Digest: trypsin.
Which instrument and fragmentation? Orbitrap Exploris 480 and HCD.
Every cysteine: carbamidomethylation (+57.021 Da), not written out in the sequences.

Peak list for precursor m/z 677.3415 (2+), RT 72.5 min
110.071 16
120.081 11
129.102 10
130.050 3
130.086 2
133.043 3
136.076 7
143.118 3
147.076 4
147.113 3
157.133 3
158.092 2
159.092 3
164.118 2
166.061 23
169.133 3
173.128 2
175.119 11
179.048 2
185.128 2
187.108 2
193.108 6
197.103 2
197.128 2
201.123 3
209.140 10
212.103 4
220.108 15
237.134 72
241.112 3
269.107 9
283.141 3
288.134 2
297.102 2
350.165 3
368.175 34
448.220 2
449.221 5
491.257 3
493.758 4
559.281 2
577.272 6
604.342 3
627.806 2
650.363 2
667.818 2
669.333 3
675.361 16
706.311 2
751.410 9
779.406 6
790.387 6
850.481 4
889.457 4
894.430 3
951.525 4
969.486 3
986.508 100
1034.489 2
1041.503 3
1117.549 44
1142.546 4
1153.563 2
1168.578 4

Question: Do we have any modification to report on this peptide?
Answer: No, none.

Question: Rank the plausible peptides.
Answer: VHMPVDCINIR
How sure: near certain
Runners-up: -

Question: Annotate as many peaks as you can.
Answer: immonium H 110.071, immonium C(cam) 133.043, y1-NH3 158.092, int PV-CO 169.133, y1 175.119, int PV 197.128, a2 209.140, b2 237.134, int HM-CO 241.112, int HM 269.107, b3-H2O 350.165, b3 368.175, y8 2+ 493.758, y9 2+ 559.281, y10 2+ 627.806, y5 675.361, y6 790.387, y7 889.457, y8-NH3 969.486, y8 986.508, y9 1117.549
Probable second peptide in the scan: GRTFDEIASGFR [z=2] - b5 577.272, y6 650.363, b6 706.311, y7 779.406, y8 894.430, b10 1034.489, y9 1041.503, y10 1142.546